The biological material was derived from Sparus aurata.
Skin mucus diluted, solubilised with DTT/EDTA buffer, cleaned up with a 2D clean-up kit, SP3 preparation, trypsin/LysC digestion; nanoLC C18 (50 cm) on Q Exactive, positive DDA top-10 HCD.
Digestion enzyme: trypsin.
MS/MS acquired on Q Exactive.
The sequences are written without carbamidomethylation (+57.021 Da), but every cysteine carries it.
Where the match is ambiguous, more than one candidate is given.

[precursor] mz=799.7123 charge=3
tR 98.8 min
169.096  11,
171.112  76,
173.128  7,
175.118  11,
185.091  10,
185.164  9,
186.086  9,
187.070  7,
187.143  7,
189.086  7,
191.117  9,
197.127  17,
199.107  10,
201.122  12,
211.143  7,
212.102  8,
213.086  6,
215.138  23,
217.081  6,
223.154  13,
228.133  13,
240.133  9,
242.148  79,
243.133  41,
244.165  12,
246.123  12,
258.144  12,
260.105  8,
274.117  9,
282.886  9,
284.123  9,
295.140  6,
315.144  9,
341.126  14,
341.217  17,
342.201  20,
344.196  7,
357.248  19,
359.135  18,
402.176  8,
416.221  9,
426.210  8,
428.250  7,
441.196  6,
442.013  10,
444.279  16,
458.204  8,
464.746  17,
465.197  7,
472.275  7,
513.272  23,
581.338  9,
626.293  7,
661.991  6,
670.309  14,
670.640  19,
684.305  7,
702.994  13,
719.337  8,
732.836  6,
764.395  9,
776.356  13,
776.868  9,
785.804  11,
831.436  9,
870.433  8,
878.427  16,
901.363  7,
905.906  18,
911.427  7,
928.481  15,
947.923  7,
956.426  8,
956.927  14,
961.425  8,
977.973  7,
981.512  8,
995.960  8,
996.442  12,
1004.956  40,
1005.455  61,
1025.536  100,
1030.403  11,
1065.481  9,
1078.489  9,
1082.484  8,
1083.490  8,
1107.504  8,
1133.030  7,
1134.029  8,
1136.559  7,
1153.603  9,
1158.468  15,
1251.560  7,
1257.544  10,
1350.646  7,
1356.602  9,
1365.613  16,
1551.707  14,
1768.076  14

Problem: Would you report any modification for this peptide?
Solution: No.

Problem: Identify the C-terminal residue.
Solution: Lysine (K).

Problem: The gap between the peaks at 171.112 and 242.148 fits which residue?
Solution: Subtraction gives 71.036, which matches the residue mass of alanine (A) (71.037).

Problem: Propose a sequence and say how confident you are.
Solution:
* GIAFPTCVSVNNCVCHHSPLK (0.99)

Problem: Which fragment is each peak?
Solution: b2 = 171.11; b3 = 242.15; int. PTC-H2O = 341.13; y3 = 357.25; int. PTC = 359.14; y4 = 444.28; int. PTCV = 458.20; y5 = 581.34; y12++ = 732.84; y13++ = 776.36; y7 = 878.43; y15++ = 905.91; y16-NH3++ = 947.92; y16++ = 956.43; y16++ 13C = 956.93; y17-H2O++ = 995.96; y17-NH3++ = 996.44; y17++ = 1004.96; y17++ 13C = 1005.46; y18++ = 1078.49; y10 = 1251.56; y11 = 1365.61; y13 = 1551.71